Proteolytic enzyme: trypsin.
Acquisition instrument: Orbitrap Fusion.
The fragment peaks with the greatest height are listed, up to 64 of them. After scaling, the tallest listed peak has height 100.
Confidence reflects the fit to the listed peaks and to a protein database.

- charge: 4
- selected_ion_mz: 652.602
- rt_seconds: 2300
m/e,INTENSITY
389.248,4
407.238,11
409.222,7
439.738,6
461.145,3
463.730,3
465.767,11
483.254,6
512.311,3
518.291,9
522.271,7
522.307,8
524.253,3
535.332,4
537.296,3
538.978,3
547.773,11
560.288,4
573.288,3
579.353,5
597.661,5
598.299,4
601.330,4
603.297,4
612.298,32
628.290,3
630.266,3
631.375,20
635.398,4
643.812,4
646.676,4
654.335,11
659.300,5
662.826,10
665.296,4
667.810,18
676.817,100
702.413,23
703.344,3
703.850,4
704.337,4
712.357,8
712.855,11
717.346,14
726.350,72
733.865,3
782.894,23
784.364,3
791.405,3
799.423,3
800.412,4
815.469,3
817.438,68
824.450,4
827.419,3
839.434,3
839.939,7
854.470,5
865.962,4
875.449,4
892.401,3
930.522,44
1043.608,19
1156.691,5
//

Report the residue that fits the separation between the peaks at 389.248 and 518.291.
A gap of 129.043 fits glutamate (E), residue mass 129.043.

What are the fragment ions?
389.248 is y3 +NKK | 518.291 is y4 +E | 631.375 is y5 +I | 702.413 is y6 +A | 817.438 is y7 +D | 409.222 is y7++ | 930.522 is y8 +L | 465.767 is y8++ | 1043.608 is y9 +L | 522.307 is y9++ | 1156.691 is y10 +I | 407.238 is b4 | 535.332 is b5 +K | 439.738 is b8++ +VED | 483.254 is b9++ +S | 547.773 is b10++ +E | 612.298 is b11++ +E | 676.817 is b12++ +E | 726.350 is b13++ +V | 782.894 is b14++ +I | 839.434 is b15++ +L | 799.423 is y7-H2O | 800.412 is y7-NH3 | 603.297 is b11-H2O++ | 667.810 is b12-H2O++ | 717.346 is b13-H2O++ | 839.939 is b15++ iso1

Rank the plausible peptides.
HAVVKVEDSEEEVILLDAIENKK, probability 0.99

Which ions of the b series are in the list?
b4, b5, b8, b9, b10, b11, b12, b13, b14 and b15.

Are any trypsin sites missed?
2, namely after K5 and K22.